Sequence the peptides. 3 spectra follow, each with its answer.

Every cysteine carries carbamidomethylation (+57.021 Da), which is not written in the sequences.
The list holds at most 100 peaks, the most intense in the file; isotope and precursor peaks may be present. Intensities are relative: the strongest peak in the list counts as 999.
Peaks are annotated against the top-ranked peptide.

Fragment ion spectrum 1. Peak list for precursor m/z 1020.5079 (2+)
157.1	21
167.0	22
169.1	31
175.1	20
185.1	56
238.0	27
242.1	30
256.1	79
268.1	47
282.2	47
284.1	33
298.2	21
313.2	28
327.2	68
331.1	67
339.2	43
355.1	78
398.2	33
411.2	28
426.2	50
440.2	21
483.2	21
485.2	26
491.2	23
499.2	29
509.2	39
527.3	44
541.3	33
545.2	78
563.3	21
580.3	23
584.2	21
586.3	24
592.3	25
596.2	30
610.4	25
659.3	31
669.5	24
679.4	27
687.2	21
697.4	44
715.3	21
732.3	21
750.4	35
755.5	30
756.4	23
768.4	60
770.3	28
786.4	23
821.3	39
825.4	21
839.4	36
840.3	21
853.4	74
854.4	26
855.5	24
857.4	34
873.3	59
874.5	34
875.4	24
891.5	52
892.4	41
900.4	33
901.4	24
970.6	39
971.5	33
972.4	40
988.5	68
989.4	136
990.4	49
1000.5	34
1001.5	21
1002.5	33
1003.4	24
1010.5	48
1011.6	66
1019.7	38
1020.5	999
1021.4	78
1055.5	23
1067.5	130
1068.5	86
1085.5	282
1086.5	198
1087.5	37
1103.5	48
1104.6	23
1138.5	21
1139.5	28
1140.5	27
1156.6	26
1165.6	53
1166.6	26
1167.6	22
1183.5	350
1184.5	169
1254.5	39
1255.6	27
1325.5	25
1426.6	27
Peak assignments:
y3	331.1
y5	541.3
y8	892.4
y9	989.4
y10	1086.5
y11	1183.5
y11 2+	592.3
y12	1254.5
y13	1325.5
y14	1426.6
b2	185.1
b3	256.1
b4	355.1
b5	426.2
b6	527.3
b8	715.3
b9	786.4
b10	857.4
y3-H2O	313.2
y6-H3PO4	610.4
y9-H3PO4	891.5
y9-NH3	972.4
y10-H3PO4	988.5
y11-H3PO4	1085.5
y12-H3PO4	1156.6
b2-H2O	167.0
b3-H2O	238.0
b6-H2O	509.2
b7-H2O	596.2
b9-H2O	768.4
b10-H2O	839.4
a2	157.1
a4	327.2
a5	398.2
a6	499.2
a7	586.3
precursor-H2O 2+	1011.6
b10-H2O 13C	840.3
y9 13C	990.4
y10 13C	1087.5
y11 13C	1184.5
y12 13C	1255.6
Interpretation: SPAVATSTAAPPPPSS[Phospho]PLPSK
Certainty: 0.85
Alternative assignments: SPAVATSTAAPPPPS[Phospho]SPLPSK (confidence 0.15)
Same sequence; the site is what is uncertain.
Modified residues: phosphorylation on S16 | Taxon: Homo sapiens | Neutral mass: 2039.001 Da

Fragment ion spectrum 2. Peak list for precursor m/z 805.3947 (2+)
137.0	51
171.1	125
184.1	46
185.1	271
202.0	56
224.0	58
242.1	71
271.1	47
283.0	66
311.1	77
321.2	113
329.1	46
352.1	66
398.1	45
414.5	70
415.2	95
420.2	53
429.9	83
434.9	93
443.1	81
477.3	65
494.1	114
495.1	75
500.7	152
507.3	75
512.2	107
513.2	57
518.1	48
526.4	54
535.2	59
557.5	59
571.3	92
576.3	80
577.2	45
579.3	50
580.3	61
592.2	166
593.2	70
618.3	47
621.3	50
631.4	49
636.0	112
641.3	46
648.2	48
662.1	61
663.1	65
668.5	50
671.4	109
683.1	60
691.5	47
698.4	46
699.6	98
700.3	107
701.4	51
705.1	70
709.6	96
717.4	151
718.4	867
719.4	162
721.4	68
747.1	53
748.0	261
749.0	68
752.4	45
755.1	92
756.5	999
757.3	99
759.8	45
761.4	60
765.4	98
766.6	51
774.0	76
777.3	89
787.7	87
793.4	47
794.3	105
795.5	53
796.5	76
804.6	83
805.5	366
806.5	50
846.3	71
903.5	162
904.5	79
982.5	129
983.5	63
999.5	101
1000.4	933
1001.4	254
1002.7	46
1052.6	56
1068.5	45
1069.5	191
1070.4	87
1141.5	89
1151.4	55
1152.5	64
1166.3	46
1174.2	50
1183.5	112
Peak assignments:
y1	185.1
y2	321.2
y3	420.2
y4	507.3
y5	621.3
y6	718.4
y8	903.5
y9	1000.4
y9 2+	500.7
y11 2+	641.3
b2	171.1
b3	242.1
b4	329.1
b5	443.1
y6-H2O	700.3
y9-H2O	982.5
y10-H3PO4	1069.5
y11-H3PO4	1183.5
y13-H3PO4 2+	671.4
b3-H2O	224.0
b4-H2O	311.1
b6-H3PO4	512.2
b6-H2O	592.2
b9-H3PO4	794.3
a5	415.2
precursor-H3PO4 2+	756.5
y6 13C	719.4
y8 13C	904.5
y9 13C	1001.4
y10-H3PO4 13C	1070.4
Interpretation: LGASNS[Phospho]PGQPNSVK[Label:13C(6)15N(2)]R[Label:13C(6)15N(4)]
Certainty: 0.99
Alternative assignments: none in contention
Modified residues: phosphorylation on S6, a heavy SILAC label on K14 and a heavy SILAC label on R15 | Taxon: Homo sapiens | Neutral mass: 1608.775 Da

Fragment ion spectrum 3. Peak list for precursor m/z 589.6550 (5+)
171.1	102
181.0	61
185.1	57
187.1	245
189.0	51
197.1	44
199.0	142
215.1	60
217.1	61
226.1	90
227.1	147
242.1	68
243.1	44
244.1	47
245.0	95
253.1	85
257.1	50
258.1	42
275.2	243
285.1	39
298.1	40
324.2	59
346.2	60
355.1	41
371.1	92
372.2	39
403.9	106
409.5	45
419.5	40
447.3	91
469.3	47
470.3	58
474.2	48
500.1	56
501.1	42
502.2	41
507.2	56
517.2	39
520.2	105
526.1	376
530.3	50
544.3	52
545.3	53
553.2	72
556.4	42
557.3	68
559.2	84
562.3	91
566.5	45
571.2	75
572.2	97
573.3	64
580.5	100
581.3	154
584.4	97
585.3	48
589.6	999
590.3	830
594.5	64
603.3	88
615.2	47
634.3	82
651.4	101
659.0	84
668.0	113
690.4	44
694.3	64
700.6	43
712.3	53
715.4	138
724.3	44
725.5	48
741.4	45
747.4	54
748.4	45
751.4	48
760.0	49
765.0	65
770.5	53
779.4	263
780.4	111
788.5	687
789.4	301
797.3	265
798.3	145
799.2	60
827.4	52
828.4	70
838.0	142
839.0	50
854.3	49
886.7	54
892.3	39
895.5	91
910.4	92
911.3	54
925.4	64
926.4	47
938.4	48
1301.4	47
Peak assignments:
y2	275.2
y4	447.3
y5	562.3
y6	690.4
y8 2+	474.2
y10 2+	603.3
y11 2+	668.0
y12 2+	725.5
b2	217.1
b3	346.2
y2-H2O	257.1
y5-H2O	544.3
y5-NH3	545.3
y13-H3PO4 2+	760.0
y14-H3PO4 2+	788.5
y14-H3PO4 3+	526.1
y16-H3PO4 2+	895.5
b2-H2O	199.0
b5-H2O	571.2
b5-NH3	572.2
a2	189.0
b8-H2O or y23 3+	910.4
Interpretation: ESEDKPEIEDVGS[Phospho]DEEEEKKDGDKK
Certainty: 0.98
Alternative assignments: none in contention
Modified residues: phosphorylation on S13 | Taxon: Homo sapiens | Neutral mass: 2943.239 Da

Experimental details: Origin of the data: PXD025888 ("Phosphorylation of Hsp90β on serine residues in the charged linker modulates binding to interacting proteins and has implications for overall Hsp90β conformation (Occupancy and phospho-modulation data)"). The sample comes from Homo sapiens. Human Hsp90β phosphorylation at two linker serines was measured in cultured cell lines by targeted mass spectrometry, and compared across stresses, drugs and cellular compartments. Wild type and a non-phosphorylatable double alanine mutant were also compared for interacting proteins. The peptides were measured on Orbitrap Fusion. Fragment tolerance: 0.5 m/z.